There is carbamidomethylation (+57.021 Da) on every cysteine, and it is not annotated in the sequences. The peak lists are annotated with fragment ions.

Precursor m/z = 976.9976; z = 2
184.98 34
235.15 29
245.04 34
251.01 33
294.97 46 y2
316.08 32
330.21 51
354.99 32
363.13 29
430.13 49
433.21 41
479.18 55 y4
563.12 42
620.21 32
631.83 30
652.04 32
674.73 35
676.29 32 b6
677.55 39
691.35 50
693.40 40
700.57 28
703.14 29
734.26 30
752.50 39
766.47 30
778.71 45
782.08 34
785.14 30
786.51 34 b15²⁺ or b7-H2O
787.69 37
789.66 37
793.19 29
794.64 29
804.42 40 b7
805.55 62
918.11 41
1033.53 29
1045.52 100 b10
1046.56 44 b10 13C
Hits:
1) ILQPHSQIGAPM[+15.9949]ANPSYL (likely)

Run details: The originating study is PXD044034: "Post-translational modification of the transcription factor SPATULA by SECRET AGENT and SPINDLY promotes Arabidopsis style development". Derived from Arabidopsis thaliana. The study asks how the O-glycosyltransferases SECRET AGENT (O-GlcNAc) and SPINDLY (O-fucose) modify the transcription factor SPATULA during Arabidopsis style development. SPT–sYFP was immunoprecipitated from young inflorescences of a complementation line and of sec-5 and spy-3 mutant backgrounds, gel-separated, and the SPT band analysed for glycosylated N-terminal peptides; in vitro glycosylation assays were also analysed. The sample: material: inflorescence. Digestion: trypsin. Mass spectrometer: Orbitrap Fusion. Fragmentation method: HCD. MS2 resolution: low (0.5 m/z tolerance).